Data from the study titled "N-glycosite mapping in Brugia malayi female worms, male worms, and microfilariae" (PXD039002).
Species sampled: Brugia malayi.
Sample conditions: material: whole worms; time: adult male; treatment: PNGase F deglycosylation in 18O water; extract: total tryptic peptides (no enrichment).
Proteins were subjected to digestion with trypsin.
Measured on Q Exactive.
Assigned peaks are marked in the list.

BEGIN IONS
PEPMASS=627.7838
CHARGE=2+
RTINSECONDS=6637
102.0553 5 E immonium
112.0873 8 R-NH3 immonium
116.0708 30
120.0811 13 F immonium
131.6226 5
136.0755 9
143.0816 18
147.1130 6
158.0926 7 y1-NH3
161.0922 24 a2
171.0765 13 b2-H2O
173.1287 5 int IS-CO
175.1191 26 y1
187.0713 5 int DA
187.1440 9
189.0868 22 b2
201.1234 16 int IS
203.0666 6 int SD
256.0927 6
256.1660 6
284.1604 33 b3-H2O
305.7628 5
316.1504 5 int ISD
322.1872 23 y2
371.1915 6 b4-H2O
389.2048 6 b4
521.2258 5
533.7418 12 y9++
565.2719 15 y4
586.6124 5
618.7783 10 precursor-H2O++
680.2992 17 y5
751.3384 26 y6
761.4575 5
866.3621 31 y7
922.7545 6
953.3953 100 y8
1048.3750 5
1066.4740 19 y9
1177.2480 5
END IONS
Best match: STISDADNEFR - secure
Modified residues: none
Theoretical neutral mass: 1253.5524 Da
Precursor error: +0.5 ppm
Intensity explained: 79%
Backbone bonds with an ion: 8 of 10
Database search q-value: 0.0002
Protein's organism: Brugia malayi
Order not fixed by the main ion series: S1-T2, N8-E9